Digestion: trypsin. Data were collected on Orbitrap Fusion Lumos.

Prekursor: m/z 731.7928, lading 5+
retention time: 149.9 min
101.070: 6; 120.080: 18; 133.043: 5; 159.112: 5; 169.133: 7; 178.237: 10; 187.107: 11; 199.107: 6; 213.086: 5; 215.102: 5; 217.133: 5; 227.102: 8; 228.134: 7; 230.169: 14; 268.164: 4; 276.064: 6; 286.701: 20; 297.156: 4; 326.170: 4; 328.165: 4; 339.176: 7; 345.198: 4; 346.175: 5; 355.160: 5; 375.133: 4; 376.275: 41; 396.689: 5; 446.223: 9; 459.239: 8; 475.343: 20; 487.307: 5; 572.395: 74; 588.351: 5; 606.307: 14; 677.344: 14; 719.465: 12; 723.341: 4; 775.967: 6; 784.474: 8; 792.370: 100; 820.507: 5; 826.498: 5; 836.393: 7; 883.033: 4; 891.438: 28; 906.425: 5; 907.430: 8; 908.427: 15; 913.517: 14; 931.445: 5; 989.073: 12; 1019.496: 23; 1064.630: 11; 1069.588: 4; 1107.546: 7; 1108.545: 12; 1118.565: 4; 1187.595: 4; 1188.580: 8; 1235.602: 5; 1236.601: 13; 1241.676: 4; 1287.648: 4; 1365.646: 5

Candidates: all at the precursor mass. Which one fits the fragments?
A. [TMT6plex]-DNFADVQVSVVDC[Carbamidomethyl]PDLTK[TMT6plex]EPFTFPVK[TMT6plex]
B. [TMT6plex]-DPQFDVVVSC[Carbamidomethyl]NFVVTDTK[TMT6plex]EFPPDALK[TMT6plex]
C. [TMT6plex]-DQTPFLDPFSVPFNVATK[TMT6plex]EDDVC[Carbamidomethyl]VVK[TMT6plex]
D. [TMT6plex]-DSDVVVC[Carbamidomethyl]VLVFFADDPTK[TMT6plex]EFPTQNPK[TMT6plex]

Answer: A, [TMT6plex]-DNFADVQVSVVDC[Carbamidomethyl]PDLTK[TMT6plex]EPFTFPVK[TMT6plex]. b and y ions that find a matching peak: 19 for A, 2 for B, 3 for C and 3 for D.

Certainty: 0.99
Explained peaks: 376.28 = y1, 475.34 = y2, 572.40 = y3, 286.70 = y3^2, 719.47 = y4, 820.51 = y5, 1064.63 = y7, 775.97 = y9^2, 826.50 = y10^2, 883.03 = y11^2, 989.07 = y13^2, 345.20 = b1, 459.24 = b2, 606.31 = b3, 677.34 = b4, 792.37 = b5, 891.44 = b6, 1019.50 = b7, 1118.57 = b8, 1187.60 = b9-18, 1188.58 = b9-17, 1287.65 = b10-17, 159.11 = VS-28 internal, 187.11 = VS internal, 199.11 = EP-28 internal, 213.09 = PD internal, 215.10 = DV internal, 227.10 = EP internal, 228.13 = VQ internal, 276.06 = DC[Carbamidomethyl] internal, 326.17 = PDL internal, 328.17 = PFT-18 internal, 346.18 = PFT internal, 375.13 = VDC[Carbamidomethyl] internal, 487.31 = K[TMT6plex]E internal, 588.35 = TK[TMT6plex]E internal, 784.47 = PDLTK[TMT6plex] internal, 913.52 = PDLTK[TMT6plex]E internal, 101.07 = imm Q, 120.08 = imm F, 133.04 = imm C(cam), 230.17 = whole tag